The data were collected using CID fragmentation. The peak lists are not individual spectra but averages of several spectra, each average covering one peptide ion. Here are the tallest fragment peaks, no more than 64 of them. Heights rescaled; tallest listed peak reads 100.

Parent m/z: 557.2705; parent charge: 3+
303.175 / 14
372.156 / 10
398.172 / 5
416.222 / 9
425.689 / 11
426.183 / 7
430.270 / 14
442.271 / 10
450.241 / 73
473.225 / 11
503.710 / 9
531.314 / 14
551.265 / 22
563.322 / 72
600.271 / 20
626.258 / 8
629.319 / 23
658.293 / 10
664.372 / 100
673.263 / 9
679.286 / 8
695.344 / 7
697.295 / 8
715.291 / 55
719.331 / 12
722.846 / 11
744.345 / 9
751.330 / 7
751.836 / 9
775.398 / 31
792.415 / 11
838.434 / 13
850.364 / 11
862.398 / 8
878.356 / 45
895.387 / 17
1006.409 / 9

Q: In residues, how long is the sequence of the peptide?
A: The peptide is 13 residues long.

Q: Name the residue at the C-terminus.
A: R (arginine).

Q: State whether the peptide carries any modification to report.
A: Nope.

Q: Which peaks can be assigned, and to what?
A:
- 664.372: y5
- 450.241: y3
- 563.322: y4
- 715.291: b6
- 878.356: b7
- 775.398: y6-NH3
- 551.265: parent-H2O+++
- 600.271: b5
- 303.175: y2
- 850.364: a7
- 792.415: y6
- 372.156: b3
- 503.710: b8++
- 1006.409: b8
- 697.295: b6-H2O

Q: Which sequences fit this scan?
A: {"AYHIDDYQTLFQR": "99%"}

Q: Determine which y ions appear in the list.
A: y2, y3, y4, y5 and y6.